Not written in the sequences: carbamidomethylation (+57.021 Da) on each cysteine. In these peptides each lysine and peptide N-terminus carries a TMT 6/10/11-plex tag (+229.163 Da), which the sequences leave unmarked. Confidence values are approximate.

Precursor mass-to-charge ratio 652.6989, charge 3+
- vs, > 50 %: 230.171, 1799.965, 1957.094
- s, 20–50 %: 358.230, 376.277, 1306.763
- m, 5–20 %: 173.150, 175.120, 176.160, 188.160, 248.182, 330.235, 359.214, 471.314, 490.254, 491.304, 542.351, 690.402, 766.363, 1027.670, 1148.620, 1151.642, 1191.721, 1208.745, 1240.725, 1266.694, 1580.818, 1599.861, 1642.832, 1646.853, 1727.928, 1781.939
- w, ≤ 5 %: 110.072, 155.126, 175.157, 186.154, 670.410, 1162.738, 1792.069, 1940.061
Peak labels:
mz,ion
376.277,y1
491.304,y2
690.402,y4
358.230,b1
1266.694,b6
1580.818,b9
330.235,a1
230.171,whole tag
ID: QCLKYDAQDK
Estimated confidence: 0.98
PTMs: only the fixed ones
Formula: C77[13C]12H145N18[15N]3O25S
Calculated mass: 1955.0755 Da
Error: -0.3 ppm
Share of listed intensity explained: 33%
Bonds covered: 4 of 9
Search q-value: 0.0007

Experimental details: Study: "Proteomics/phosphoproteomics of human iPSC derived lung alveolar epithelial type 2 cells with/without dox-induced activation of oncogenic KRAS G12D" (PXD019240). Sample source (organism): Homo sapiens. The sample: strain: iPSC line with NKX2-1 GFP and SFTPC tdTomato reporters; material: iPSC-derived alveolar epithelial type 2 cells; genotype: doxycycline-inducible KRAS G12D in AAVS1; extract: whole proteome; tmt mix: doxycycline vs vehicle. Digest: trypsin. These spectra were measured on Q Exactive HF-X. The peak lists were processed by MaxQuant, which moves fragments of known charge to their 1+ m/z.